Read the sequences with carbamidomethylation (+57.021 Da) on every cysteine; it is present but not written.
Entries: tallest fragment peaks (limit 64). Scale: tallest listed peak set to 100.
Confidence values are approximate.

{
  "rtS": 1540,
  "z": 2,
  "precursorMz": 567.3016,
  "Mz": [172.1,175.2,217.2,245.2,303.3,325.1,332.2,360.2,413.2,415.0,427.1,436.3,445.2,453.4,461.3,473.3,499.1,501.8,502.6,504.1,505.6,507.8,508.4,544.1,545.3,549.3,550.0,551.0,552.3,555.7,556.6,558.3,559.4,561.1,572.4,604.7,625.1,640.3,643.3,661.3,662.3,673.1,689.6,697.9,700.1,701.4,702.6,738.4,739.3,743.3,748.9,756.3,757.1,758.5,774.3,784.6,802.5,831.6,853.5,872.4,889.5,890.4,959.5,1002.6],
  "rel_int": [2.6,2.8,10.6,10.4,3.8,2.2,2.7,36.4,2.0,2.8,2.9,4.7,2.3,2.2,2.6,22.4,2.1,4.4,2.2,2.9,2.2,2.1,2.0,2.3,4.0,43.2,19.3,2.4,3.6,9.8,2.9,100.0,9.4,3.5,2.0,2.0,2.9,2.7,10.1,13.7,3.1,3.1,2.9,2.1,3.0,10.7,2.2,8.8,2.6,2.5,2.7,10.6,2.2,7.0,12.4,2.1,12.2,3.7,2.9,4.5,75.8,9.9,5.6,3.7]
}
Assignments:
y1 +R	175.2
y2 +Q	303.3
y3 +G	360.2
y4 +I	473.3
y5 +V	572.4
y6 +E	701.4
y7 +T	802.5
y8 +S	889.5
y9 +L	1002.6
y9++	501.8
b2 +ML	245.2
b3 +S	332.2
b6 +TEV	661.3
b9 +IGQ	959.5
y8-NH3	872.4
b6-H2O	643.3
b7-H2O	756.3
a2	217.2
prec-H2O++	558.3
b6 isotope	662.3
y6 isotope	702.6
b7-H2O isotope	757.1
y8 isotope	890.4
Possible sequences:
1. MLSTEVIGQR, 99%
Mods: none
Elemental formula: C47H84N14O16S
Calculated monoisotopic mass: 1132.5910 Da
Mass error: -2.1 ppm
Share of listed intensity explained: 64%
Cleavages seen: 9 of 9
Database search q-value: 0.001
Observed mass: 1132.589 Da

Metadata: The sample originates from Arabidopsis thaliana. Experimental condition: material: recombinant phototropin2 protein. Proteolysis was carried out with trypsin. The fragmentation method was CID, and the measurements were made on LTQ Orbitrap. The fragment scans are low resolution (about ±0.5 m/z).